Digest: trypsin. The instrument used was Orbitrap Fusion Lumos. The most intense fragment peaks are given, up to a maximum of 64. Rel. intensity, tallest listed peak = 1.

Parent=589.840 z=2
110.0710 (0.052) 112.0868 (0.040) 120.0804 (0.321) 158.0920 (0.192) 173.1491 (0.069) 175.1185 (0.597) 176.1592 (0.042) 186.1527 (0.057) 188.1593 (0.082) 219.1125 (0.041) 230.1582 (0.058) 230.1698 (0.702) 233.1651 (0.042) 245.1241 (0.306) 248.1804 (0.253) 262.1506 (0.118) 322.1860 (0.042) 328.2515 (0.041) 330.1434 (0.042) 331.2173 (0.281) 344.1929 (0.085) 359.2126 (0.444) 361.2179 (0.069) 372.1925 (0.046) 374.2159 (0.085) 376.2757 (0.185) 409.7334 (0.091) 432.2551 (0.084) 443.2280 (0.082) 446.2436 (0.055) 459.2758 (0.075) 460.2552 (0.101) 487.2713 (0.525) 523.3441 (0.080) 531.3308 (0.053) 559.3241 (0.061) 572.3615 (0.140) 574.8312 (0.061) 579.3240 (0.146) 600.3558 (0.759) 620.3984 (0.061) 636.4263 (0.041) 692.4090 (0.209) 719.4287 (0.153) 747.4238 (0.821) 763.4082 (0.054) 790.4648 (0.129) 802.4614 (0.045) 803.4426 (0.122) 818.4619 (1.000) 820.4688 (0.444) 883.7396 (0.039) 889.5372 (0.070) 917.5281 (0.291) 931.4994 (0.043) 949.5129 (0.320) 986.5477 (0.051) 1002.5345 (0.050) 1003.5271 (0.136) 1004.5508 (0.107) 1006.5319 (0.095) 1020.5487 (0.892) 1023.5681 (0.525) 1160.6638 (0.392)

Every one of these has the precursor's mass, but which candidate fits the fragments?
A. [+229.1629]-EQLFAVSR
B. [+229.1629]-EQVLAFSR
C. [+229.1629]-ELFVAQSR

A = [+229.1629]-EQLFAVSR.

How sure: 99%
Assigned peaks:
ion	m/z
y1	175.1185
y2	262.1506
y3	361.2179
y4	432.2551
y5	579.3240
y6	692.4090
y7	820.4688
b1	359.2126
b2	487.2713
b3	600.3558
b4	747.4238
b5	818.4619
b6	917.5281
y1-NH3	158.0920
y2-NH3	245.1241
y3-NH3	344.1929
y7-H2O	802.4614
y7-NH3	803.4426
b7-H2O	986.5477
a1	331.2173
a2	459.2758
a3	572.3615
a4	719.4287
a5	790.4648
a6	889.5372
int(FA)	219.1125
int(QLFA)	460.2552
Imm-R-NH3	112.0868
Imm-F	120.0804
whole tag	230.1698